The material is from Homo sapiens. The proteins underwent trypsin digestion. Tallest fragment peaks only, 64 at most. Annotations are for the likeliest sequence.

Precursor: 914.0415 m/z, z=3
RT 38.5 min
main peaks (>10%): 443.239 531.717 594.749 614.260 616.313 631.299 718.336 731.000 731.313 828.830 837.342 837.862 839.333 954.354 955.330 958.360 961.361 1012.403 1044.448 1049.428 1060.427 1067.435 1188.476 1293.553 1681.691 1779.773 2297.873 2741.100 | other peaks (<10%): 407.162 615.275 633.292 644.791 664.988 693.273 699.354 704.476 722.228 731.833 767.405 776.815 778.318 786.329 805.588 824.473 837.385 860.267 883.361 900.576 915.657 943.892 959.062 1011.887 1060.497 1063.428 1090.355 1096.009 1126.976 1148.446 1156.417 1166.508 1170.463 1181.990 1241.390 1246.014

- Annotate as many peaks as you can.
  - y4, 443.24
- y10^2, 594.75
- y6-17, 614.26
- y6, 631.30
- y7, 718.34
- y14-17^2, 828.83
- y14^2, 837.34
- b7, 839.33
- b8, 954.35
- y8, 961.36
- y18^2, 1044.45
- b9-18, 1049.43
- y9, 1060.43
- b9, 1067.44
- y10-18, 1170.46
- y20-17^2, 1181.99
- y10, 1188.48
- b11, 1293.55
- b15, 1779.77
- b19, 2297.87

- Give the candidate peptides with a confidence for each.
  {"C(+57.02)TVEYGEDLPEC(+57.02)VQVY(+79.97)SMGGPNR": "near certain"}

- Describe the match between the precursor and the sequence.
  Against the calculated m/z of 914.0411, the error is +0.4 ppm.

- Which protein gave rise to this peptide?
  DNA (cytosine-5)-methyltransferase 1 (DNMT1, P26358), residues 1060 to 1082.